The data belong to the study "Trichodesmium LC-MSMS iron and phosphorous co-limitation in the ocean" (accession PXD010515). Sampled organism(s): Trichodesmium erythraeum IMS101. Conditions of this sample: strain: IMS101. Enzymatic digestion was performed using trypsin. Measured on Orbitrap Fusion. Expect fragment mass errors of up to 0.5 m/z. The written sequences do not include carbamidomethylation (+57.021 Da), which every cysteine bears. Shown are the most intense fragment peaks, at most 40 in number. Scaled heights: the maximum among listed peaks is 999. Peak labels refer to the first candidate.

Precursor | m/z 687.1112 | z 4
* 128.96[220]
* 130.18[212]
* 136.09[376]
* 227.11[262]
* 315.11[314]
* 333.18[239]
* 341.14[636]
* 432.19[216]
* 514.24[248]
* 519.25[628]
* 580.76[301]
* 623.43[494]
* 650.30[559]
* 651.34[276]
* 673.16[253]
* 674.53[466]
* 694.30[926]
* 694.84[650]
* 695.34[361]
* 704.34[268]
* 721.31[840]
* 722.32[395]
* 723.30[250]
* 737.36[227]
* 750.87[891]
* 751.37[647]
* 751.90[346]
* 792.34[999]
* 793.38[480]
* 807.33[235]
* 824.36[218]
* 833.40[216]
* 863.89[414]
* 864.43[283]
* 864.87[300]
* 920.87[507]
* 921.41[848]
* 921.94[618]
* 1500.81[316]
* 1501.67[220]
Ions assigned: 333.18 [y3] | 432.19 [y4] | 519.25 [y5] | 650.30 [y6] | 721.31 [y7] | 792.34 [y8] | 623.43 [y12++] | 737.36 [y14++] | 580.76 [b11++] | 694.30 [b13++] | 1500.81 [b14] | 750.87 [b14++] | 863.89 [b16++] | 921.41 [b17++] | 315.11 [y3-H2O] | 704.34 [y7-NH3] | 651.34 [y6 isotope] | 722.32 [y7 isotope] | 793.38 [y8 isotope] | 1501.67 [b14 isotope]
Proposed peptide: VAQQEKPGAIHIDLPENIAAMSVEGK
Probability correct: 90%
Other possibilities: none
PTMs: none; Precursor mass error: -0.4 ppm; Protein: Acetolactate synthase, large subunit (Tery_1928, Q113Z1); Species: Trichodesmium erythraeum; Neutral mass: 2744.416 Da; Residues the ladder does not order: V1-H11, P15-E16, E24-K26